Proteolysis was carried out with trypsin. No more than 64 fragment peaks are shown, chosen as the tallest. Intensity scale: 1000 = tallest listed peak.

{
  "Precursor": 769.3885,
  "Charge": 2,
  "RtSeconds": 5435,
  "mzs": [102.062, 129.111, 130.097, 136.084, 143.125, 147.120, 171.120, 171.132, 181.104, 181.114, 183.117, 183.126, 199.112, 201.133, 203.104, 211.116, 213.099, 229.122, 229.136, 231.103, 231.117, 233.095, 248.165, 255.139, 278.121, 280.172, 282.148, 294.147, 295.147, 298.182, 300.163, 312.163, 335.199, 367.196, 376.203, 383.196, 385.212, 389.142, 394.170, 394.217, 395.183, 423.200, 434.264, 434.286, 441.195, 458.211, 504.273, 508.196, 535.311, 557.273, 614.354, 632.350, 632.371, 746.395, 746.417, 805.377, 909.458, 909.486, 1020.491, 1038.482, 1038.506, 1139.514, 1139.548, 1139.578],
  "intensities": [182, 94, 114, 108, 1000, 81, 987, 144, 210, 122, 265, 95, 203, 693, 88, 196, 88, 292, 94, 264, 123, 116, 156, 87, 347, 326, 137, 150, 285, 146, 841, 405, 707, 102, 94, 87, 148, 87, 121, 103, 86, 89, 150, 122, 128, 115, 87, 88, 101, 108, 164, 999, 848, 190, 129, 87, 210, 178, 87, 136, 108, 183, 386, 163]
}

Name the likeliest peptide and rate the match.
  AVEVTEYNPTVSTK: 99%

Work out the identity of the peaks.
248.165 -> y2+, 282.148 -> b3-H2O+, 434.264 -> y4+, 535.311 -> y5+, 614.354 -> y6-H2O+, 632.371 -> y6+, 746.395 -> y7+, 909.458 -> y8+, 1020.491 -> y9-H2O+, 1038.506 -> y9+, 1139.548 -> y10+

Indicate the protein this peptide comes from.
Arginase (B0X56_03270, A0ABD6QXI7, Helicobacter pylori), residues 276 to 289 (not unique: other genes encoding it, 2).

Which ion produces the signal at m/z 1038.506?
m/z 1038.506 is labelled y9+, which refers to the last 9 residues (EYNPTVSTK), charge 1+.

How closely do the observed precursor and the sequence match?
Against the calculated m/z of 769.3909, the error is -3.1 ppm.